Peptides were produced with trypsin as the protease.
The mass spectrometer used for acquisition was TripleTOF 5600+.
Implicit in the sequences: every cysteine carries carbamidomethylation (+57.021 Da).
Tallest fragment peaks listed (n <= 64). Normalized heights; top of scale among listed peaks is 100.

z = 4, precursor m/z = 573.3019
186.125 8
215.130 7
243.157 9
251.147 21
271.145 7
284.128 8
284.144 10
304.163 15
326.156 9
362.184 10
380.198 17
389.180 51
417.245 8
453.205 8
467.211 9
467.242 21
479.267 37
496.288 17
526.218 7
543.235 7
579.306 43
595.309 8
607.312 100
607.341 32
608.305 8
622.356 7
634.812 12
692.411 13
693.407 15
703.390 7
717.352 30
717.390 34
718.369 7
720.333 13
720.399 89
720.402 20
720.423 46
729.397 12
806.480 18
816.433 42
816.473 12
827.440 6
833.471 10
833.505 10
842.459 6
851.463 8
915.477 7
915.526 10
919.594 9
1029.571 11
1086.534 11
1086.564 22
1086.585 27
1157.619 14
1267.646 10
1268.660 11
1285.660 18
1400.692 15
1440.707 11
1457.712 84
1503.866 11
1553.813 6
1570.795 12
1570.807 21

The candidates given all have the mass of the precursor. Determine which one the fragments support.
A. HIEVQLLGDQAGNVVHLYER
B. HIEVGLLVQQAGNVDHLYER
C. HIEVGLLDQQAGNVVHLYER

Answer: A

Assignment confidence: confident, 99%
Assignments:
607.312 → b5
1457.712 → y13
579.306 → y10^2
816.433 → y6
479.267 → b4
1086.564 → y9
251.147 → b2
720.402 → b6
1285.660 → y11
380.198 → b3
1400.692 → y12
304.163 → y2
1157.619 → y10
692.411 → a6
1570.795 → y14
634.812 → y11-NH3^2
816.473 → b7-NH3
1268.660 → y11-NH3
1440.707 → y13-NH3
1267.646 → y11-H2O
362.184 → b3-H2O
417.245 → b7^2
703.390 → b6-NH3
842.459 → y15^2